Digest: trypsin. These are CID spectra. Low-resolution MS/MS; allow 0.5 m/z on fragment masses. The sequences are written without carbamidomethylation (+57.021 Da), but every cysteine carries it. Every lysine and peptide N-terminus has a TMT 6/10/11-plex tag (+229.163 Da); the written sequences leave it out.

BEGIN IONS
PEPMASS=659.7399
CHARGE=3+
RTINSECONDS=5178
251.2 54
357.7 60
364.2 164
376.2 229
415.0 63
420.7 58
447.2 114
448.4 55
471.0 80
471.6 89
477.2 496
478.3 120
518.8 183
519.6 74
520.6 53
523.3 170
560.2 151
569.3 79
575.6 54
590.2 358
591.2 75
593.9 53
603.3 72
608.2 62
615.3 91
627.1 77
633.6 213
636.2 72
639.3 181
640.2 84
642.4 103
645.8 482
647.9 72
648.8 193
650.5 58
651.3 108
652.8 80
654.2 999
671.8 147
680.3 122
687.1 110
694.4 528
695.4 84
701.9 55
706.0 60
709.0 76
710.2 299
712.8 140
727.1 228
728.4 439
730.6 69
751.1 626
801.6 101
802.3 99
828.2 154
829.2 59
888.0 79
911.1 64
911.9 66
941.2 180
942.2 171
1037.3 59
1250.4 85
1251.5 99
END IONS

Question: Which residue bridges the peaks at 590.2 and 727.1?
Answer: The two peaks differ by 136.9; this matches histidine (H), residue mass 137.1.

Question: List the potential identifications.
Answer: GQWINLPVLHLTK (confidence 99%)

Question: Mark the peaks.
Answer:
751.1: b11²⁺
694.4: b10²⁺
477.2: y2
590.2: y3
710.2: y4-NH3
376.2: y1
727.1: y4
518.8: y7²⁺
941.2: b6
364.2: y4²⁺
828.2: b5
560.2: b8-H2O²⁺
478.3: y2 isotope
801.6: b12²⁺
471.6: b6²⁺
1250.4: b9
569.3: b8²⁺
591.2: y3 isotope
415.0: b2
829.2: b5 isotope
420.7: y5²⁺

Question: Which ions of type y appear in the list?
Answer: y1, y2, y3, y4, y5 and y7.

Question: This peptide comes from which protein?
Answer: Aladin (Aaas, P58742), residues 40 to 52.

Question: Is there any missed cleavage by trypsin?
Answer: None present.